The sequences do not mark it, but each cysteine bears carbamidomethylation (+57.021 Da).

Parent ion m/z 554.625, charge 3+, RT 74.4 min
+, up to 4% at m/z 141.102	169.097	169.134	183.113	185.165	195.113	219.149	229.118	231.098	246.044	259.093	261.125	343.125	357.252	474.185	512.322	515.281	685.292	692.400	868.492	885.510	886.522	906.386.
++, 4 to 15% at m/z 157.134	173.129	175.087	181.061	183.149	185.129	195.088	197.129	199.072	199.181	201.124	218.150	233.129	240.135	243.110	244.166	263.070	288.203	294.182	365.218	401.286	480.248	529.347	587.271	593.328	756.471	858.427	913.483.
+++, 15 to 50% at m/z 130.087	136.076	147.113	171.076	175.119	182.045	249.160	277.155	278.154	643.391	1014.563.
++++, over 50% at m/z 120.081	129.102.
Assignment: DM(+15.99)GSIKEEINQILR, probability 99%
Mods: oxidation on M2 | Formula: C69H120N20O25S | Matched intensity: 20% | Backbone bonds with an ion: 9 of 13 | Organism: Treponema denticola | Neutral mass: 1660.853 Da | Residues the ladder does not order: D1-M2, G3-K6
Peak assignments: 175.119 y1 | 199.072 b2-CH4SO | 263.070 b2 | 288.203 y2 | 343.125 b4-CH4SO | 401.286 y3 | 512.322 y4-NH3 | 529.347 y4 | 643.391 y5 | 756.471 y6 | 868.492 y7-NH3 | 885.510 y7 | 906.386 b8 | 1014.563 y8

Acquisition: Sample species: Treponema denticola ATCC 35405. Sample details: strain: ATCC 35405. Protease for the digest: trypsin. Instrument: Q Exactive (fragmentation by HCD).